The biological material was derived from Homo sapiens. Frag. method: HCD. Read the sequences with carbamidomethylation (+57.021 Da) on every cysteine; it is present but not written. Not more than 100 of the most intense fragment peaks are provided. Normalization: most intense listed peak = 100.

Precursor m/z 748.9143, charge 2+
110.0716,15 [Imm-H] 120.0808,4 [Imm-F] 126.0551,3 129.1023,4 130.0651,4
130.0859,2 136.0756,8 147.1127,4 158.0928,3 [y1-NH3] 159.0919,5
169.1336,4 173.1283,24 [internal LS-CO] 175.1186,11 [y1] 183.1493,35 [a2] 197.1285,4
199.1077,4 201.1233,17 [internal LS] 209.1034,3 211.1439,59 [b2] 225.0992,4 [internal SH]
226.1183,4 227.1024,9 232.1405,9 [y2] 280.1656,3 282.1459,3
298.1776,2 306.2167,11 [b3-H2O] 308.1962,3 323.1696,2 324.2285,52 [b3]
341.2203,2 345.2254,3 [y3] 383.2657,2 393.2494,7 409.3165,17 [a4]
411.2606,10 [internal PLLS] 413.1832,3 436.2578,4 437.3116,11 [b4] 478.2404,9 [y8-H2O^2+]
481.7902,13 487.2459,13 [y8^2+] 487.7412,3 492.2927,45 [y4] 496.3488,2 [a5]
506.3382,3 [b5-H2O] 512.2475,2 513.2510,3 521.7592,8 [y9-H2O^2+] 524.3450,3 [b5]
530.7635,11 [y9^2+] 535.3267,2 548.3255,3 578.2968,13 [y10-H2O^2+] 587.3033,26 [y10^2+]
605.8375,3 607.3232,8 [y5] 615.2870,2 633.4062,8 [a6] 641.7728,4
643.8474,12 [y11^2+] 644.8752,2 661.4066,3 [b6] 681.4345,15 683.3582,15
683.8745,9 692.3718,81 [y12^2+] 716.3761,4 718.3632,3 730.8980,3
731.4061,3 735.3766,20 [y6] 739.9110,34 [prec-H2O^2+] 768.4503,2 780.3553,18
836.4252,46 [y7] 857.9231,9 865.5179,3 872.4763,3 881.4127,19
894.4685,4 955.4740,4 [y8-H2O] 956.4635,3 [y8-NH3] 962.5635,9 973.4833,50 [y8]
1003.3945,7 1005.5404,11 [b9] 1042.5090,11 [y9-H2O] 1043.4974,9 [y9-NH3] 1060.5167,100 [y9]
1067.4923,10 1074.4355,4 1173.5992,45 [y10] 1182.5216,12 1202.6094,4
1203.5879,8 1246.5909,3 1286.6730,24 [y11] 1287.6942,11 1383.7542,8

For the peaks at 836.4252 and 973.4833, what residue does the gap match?
The two peaks differ by 137.0581; this matches histidine (H), residue mass 137.0589.

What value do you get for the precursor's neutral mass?
The expression (m/z − 1.00728) × 2 evaluates to 1495.814 Da.

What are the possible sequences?
1. LPLLSHTQDFLGR: firm

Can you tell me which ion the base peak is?
That peak, m/z 1060.5167, is y9: the last 9 residues (SHTQDFLGR), charge 1+.

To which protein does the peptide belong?
Killer cell lectin-like receptor subfamily G member 2 (KLRG2, A4D1S0), residues 328 to 340.

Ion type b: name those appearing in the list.
b2, b3, b4, b5, b6 and b9.

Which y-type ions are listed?
y1, y2, y3, y4, y5, y6, y7, y8, y9, y10, y11 and y12.